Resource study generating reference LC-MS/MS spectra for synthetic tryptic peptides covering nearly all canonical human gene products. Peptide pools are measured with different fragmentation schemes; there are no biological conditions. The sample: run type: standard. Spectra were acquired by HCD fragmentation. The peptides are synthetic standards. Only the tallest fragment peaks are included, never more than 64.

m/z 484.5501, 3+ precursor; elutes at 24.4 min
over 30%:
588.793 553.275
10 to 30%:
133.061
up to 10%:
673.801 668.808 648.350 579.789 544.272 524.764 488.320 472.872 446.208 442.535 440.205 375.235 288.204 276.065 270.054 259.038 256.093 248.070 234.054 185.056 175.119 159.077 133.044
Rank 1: DC(+57.02)AGRDEC(+57.02)LSLR
Certainty: 99%
Runners-up: none close
Elemental formula: C55H94N20O22S2; Calculated mass: 1450.6293 Da; Precursor error: -0.6 ppm; Share of listed intensity explained: 83%; Cleavages seen: 9 of 11; Order not shown by the fragments: R5-E7
Peak labels:
m/z 588.793: y_10 2+
m/z 553.275: y_9 2+
m/z 276.065: b_2
m/z 375.235: y_3
m/z 488.320: y_4
m/z 248.070: a_2
m/z 446.208: y_11 3+
m/z 648.350: y_5
m/z 579.789: y_10-H2O 2+
m/z 668.808: y_11 2+
m/z 175.119: y_1
m/z 133.044: immonium C(cam)
m/z 544.272: y_9-H2O 2+
m/z 524.764: y_8 2+
m/z 288.204: y_2